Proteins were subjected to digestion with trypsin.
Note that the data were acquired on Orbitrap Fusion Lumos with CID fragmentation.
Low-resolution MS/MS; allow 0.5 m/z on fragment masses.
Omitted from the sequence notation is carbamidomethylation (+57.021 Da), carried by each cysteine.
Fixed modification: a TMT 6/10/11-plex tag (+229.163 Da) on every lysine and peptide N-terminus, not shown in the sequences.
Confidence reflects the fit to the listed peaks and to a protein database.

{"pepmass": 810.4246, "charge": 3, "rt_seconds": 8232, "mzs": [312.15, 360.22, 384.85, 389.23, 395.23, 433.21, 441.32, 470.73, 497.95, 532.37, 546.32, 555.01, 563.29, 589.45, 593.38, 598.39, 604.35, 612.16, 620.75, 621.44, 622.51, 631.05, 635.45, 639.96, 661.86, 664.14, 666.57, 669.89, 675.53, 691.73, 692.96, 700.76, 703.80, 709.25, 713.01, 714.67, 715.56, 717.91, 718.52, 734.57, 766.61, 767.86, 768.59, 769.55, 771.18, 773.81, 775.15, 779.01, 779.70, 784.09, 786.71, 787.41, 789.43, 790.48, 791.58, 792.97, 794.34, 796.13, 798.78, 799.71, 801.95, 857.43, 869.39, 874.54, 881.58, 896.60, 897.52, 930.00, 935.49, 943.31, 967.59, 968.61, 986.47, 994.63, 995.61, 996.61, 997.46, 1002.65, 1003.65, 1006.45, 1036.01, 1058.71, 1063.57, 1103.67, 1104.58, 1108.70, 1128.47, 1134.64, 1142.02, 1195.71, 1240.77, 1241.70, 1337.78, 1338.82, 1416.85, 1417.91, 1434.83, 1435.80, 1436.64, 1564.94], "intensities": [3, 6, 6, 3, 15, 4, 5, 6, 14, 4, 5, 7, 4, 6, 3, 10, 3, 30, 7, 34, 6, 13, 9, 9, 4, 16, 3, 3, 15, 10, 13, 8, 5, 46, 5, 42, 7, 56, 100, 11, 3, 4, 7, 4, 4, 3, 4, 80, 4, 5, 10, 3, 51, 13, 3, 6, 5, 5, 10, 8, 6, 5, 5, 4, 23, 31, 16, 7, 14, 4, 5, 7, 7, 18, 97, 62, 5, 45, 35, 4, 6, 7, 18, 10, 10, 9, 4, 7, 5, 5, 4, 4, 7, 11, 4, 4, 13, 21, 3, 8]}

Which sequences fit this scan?
GNGYFQVPPHTPVIFGEAGGR
Probability correct: 0.99

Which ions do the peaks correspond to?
{"b7": 995.61, "b7 isotope": 996.61, "y14^2": 717.91, "y10": 1002.65, "b11^2": 714.67, "y10 isotope": 1003.65, "b4": 621.44, "b6": 896.60, "y12-H2O^2": 612.16, "b10^2": 664.14, "b6 isotope": 897.52, "y14": 1434.83, "y11": 1103.67, "b5": 768.59, "y13": 1337.78, "b4 isotope": 622.51, "y4": 360.22, "a7": 967.59, "b3-NH3": 441.32, "y6": 546.32, "y14-H2O": 1416.85, "b5 isotope": 769.55, "y12": 1240.77, "y12 isotope": 1241.70, "y14-H2O isotope": 1417.91, "b4-NH3": 604.35, "a4": 593.38}

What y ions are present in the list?
y4, y6, y10, y11, y12, y13 and y14.